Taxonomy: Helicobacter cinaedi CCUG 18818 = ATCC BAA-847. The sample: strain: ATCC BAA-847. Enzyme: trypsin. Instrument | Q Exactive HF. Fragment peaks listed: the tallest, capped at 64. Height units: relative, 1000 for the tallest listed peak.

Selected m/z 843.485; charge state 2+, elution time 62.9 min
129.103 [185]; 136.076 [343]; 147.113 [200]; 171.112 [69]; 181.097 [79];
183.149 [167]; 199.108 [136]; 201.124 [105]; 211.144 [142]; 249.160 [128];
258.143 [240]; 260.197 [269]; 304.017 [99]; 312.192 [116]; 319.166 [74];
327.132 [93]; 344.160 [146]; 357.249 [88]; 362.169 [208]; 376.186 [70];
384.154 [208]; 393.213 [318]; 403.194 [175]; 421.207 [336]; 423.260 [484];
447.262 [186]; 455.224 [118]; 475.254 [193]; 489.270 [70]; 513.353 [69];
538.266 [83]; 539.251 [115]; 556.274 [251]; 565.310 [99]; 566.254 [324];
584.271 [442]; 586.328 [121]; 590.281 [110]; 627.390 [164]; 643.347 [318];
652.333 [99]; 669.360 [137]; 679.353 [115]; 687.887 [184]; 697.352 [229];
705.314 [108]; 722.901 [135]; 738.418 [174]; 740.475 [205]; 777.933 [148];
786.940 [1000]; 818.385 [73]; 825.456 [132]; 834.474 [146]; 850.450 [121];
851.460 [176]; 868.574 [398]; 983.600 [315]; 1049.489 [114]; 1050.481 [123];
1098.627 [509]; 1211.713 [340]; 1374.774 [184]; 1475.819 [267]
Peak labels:
m/z 786.940: y13^2
m/z 1098.627: y9
m/z 868.574: y7
m/z 136.076: Y immonium
m/z 1211.713: y10
m/z 983.600: y8
m/z 260.197: y2
m/z 1475.819: y12
m/z 362.169: int. PTY
m/z 740.475: y6
m/z 147.113: y1
m/z 475.254: b4
m/z 447.262: a4
m/z 129.103: y1-H2O
m/z 1374.774: y11
m/z 687.887: y11^2
m/z 738.418: y12^2
m/z 183.149: a2
m/z 627.390: y5
m/z 777.933: y13-H2O^2
m/z 834.474: prec-H2O^2
m/z 344.160: int. PTY-H2O
m/z 211.144: b2
m/z 199.108: int. PT
m/z 312.192: b3
m/z 590.281: int. PTYID
m/z 705.314: int. PTYIDD
m/z 357.249: y3
m/z 181.097: int. PT-H2O
m/z 818.385: b7
m/z 171.112: int. PT-CO
m/z 513.353: y4
Best hit: IPTYIDDKINRPIK
Estimated confidence: confident
PTMs: none
Molecular formula: C77H128N20O22
Monoisotopic mass: 1684.9512 Da
Share of listed intensity explained: 55%
Backbone bonds with an ion: 13 of 13
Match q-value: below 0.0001
Residues the ladder does not order: none